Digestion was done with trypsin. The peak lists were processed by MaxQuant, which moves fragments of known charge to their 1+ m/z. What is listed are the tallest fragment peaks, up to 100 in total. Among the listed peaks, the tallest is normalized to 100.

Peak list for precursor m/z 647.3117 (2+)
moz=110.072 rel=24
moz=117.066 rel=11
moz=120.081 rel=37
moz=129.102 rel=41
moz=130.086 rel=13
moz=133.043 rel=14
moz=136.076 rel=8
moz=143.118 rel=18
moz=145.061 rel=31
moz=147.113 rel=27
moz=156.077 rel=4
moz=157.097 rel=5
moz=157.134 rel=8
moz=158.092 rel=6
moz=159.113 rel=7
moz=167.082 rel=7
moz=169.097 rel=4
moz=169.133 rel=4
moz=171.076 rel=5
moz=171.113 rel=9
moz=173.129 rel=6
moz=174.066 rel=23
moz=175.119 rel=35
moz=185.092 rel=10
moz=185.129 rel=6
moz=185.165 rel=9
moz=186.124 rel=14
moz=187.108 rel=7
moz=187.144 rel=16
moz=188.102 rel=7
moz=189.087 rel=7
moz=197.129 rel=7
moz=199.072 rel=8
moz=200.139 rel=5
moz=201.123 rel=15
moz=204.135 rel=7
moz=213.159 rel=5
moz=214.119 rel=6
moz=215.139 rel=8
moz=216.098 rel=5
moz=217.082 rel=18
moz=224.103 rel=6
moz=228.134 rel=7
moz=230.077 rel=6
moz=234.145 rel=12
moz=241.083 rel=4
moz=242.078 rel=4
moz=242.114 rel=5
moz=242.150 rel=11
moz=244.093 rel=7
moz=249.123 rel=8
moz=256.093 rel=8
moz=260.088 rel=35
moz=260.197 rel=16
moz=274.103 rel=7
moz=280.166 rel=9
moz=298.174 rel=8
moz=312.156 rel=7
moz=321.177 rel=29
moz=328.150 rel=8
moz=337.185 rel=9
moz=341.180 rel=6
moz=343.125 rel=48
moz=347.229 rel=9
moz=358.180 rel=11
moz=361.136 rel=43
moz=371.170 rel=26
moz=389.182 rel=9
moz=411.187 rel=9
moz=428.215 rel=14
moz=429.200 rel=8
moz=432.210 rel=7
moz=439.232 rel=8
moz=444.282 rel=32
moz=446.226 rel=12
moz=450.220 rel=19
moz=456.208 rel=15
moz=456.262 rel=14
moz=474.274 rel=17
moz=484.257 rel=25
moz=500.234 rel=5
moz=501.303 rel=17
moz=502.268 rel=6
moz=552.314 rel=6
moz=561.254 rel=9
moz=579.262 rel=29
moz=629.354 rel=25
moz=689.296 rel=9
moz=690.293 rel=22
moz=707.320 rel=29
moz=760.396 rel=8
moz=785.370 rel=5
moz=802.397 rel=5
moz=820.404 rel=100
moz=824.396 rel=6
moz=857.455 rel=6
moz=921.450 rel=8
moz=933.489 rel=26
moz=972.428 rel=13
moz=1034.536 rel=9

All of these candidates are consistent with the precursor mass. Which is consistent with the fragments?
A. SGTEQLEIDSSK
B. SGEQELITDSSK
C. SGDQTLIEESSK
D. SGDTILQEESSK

D, namely SGDTILQEESSK. Matching b and y ions: 4 for A, 5 for B, 8 for C and 12 for D.

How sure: secure
Fragment ions: 820.404 y(7), 343.125 b(4)-H2O, 361.136 b(4), 129.102 y(1)-H2O, 260.088 b(3), 145.061 b(2), 321.177 y(3), 579.262 y(5), 707.320 y(6), 147.113 y(1), 933.489 y(8), 690.293 y(6)-NH3, 450.220 y(4), 456.208 b(5)-H2O, 130.086 y(1)-NH3, 234.145 y(2), 117.066 a(2), 1034.536 y(9), 561.254 y(5)-H2O, 256.093 int. GDT-H2O, 432.210 y(4)-H2O, 274.103 int. GDT, 802.397 y(7)-H2O, 500.234 int. LQEE, 242.078 b(3)-H2O